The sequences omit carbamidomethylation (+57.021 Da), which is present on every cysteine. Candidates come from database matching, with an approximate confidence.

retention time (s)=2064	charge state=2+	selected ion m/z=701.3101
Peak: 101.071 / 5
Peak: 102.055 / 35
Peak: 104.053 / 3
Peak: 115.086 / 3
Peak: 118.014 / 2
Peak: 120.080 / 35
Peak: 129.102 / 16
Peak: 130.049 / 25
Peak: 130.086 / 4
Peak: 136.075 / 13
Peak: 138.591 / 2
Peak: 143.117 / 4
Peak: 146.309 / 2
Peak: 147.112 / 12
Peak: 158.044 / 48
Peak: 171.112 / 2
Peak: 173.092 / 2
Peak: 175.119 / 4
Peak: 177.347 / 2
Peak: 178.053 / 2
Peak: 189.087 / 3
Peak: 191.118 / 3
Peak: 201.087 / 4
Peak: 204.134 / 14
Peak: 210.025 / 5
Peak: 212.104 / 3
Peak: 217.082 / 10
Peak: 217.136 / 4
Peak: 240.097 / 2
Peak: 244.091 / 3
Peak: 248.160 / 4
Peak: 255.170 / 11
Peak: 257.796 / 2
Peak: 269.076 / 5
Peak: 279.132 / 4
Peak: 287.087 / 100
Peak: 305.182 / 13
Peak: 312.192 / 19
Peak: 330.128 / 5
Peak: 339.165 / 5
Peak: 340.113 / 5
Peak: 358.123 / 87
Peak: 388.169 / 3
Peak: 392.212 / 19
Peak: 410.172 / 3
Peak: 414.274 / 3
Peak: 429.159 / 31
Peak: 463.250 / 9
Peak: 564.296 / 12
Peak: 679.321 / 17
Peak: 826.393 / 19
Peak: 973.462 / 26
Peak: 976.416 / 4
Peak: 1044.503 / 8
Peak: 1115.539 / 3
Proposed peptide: [Acetyl]-DEAAFFDTASTGK (0.99)
Mods: acetylation on the N-terminus
Chemical formula: C61H88N14O24
Calculated mass: 1400.6096 Da
Error: -2.8 ppm
Intensity explained: 82%
Bonds covered: 12 of 12
Protein: Fibrinogen alpha chain (FGA, P02671)
Protein's organism: Homo sapiens
Order not shown by the fragments: none
Matched peaks:
147.11	y1
204.13	y2
305.18	y3
392.21	y4
463.25	y5
564.30	y6
679.32	y7
826.39	y8
973.46	y9
1044.50	y10
1115.54	y11
158.04	b1
287.09	b2
358.12	b3
429.16	b4
129.10	y1-H2O
130.09	y1-NH3
269.08	b2-H2O
340.11	b3-H2O
130.05	a1
330.13	a3
173.09	int. TA
189.09	int. ST
201.09	int. EA
217.08	int. DT
410.17	int. FFD
102.06	imm E
120.08	imm F

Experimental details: The analysed material came from Homo sapiens. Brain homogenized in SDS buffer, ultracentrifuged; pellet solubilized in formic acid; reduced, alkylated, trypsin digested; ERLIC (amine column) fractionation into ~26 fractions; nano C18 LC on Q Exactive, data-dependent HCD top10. Conditions of this sample: run type: fraction series; material: post-mortem brain tissue; clinical group: dementia; fraction: ERLIC fraction 16. The fragmentation method was HCD.